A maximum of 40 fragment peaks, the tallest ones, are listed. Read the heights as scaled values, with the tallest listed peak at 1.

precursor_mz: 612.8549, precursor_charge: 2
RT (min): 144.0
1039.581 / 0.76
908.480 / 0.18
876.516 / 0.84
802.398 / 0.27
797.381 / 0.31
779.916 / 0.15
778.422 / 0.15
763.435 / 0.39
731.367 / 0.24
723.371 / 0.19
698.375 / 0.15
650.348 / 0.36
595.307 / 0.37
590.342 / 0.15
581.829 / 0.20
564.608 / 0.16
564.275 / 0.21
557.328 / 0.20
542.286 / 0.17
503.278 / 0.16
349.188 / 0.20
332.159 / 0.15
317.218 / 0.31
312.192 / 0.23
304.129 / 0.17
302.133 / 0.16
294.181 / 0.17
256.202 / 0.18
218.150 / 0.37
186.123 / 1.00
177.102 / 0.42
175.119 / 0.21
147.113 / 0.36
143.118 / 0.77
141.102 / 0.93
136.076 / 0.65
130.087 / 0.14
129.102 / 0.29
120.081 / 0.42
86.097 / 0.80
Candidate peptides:
1. (cam)-KYLLFADVAK (confidence 0.70)
2. K(cam)YLLFADVAK (confidence 0.20)
The site of the modification is ambiguous.
Fragment ions for the first candidate:
  86.097 L/I immonium
  120.081 F immonium
  129.102 y1-18
  130.087 y1-17
  136.076 Y immonium
  147.113 y1
  186.123 b1
  218.150 y2
  317.218 y3
  332.159 b2-17
  349.188 b2
  503.278 y5
  650.348 y6
  763.435 y7
  876.516 y8
  908.480 b7
  1039.581 y9

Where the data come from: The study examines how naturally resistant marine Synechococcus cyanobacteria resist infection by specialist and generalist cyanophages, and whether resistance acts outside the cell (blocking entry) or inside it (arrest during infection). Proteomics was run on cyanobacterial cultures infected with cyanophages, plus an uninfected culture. Experimental condition: organism: Synechococcus; treatment: uninfected. Protease: trypsin. Fragmentation was carried out by HCD, with Q Exactive as the instrument.